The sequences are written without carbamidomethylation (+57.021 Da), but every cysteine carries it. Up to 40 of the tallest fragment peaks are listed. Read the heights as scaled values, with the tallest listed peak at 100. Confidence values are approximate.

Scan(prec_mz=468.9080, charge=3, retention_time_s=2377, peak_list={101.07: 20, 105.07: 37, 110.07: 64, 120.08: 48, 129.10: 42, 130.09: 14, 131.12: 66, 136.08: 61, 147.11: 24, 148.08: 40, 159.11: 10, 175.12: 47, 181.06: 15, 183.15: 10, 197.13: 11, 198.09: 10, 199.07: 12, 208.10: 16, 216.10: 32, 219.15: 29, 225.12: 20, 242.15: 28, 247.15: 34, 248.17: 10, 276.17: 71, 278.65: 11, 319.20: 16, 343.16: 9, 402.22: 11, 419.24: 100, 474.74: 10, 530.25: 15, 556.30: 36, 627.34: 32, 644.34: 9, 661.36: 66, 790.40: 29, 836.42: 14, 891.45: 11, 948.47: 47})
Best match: LQSQGTYAHPFR
Chance of being right: 99%
PTMs: none
Precursor mass error: +5.4 ppm
Share of listed intensity explained: 53%
Cleavages seen: 8 of 11
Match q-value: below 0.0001
Protein's organism: Candida albicans
Precursor neutral mass: 1403.702 Da
Stretches of unproven order: L1-Q2, S3-Q4, P10-F11
Identified fragments:
  175.12 y1
  419.24 y3
  556.30 y4
  278.65 y4^2+
  627.34 y5
  790.40 y6
  891.45 y7
  948.47 y8
  474.74 y8^2+
  242.15 b2
  402.22 y3-NH3
  530.25 y9-NH3^2+
  225.12 b2-NH3
  198.09 internal QS-H2O
  216.10 internal QS
  101.07 immonium Q
  110.07 immonium H
  120.08 immonium F
  136.08 immonium Y

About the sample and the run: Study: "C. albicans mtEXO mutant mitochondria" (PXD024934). Sample species: Candida albicans. Isolated mitochondria; filter-aided sample preparation with trypsin digestion on 30 kDa spin filters; LC-MS/MS on an LTQ Orbitrap Elite. Protease: trypsin. Run on LTQ Orbitrap Elite, fragmented with HCD.